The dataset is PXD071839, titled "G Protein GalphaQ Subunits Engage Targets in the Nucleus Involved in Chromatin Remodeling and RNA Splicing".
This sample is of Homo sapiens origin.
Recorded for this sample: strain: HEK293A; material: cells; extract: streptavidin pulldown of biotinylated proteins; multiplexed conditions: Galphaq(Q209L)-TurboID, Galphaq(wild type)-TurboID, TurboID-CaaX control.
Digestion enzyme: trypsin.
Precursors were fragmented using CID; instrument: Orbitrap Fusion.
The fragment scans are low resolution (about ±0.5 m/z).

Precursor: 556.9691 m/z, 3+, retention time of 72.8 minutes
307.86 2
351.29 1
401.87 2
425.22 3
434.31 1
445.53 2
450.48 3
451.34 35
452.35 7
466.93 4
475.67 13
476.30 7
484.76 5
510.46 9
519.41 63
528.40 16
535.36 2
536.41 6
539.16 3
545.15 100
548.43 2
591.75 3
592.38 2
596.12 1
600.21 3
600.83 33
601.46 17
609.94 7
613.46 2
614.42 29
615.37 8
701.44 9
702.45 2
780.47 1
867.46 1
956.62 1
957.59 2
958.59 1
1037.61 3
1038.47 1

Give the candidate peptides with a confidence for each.
(tmtpro)-SEGTTSTSYK(tmtpro) (99%)

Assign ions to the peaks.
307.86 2 unknown
351.29 1 unknown
401.87 2 y4 2+
425.22 3 b6-H2O 2+
434.31 1 unknown
445.53 2 unknown
450.48 3 unknown
451.34 35 y1
452.35 7 y1 iso1
466.93 4 unknown
475.67 13 b7-H2O 2+
476.30 7 unknown
484.76 5 b7 2+
510.46 9 unknown
519.41 63 b8-H2O 2+
528.40 16 b8 2+
535.36 2 unknown
536.41 6 unknown
539.16 3 unknown
545.15 100 unknown
548.43 2 unknown
591.75 3 unknown
592.38 2 unknown
596.12 1 unknown
600.21 3 unknown
600.83 33 b9-H2O 2+
601.46 17 unknown
609.94 7 b9 2+
613.46 2 unknown
614.42 29 y2
615.37 8 y2 iso1
701.44 9 y3
702.45 2 y3 iso1
780.47 1 b5
867.46 1 b6
956.62 1 unknown
957.59 2 unknown
958.59 1 unknown
1037.61 3 b8-H2O
1038.47 1 b8-H2O iso1

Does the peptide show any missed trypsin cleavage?
No missed sites.

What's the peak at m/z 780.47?
m/z 780.47 is labelled b5, which refers to the first 5 residues (SEGTT), charge 1+.

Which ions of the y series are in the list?
y1, y2, y3 and y4.

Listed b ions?
b5, b6, b7, b8 and b9.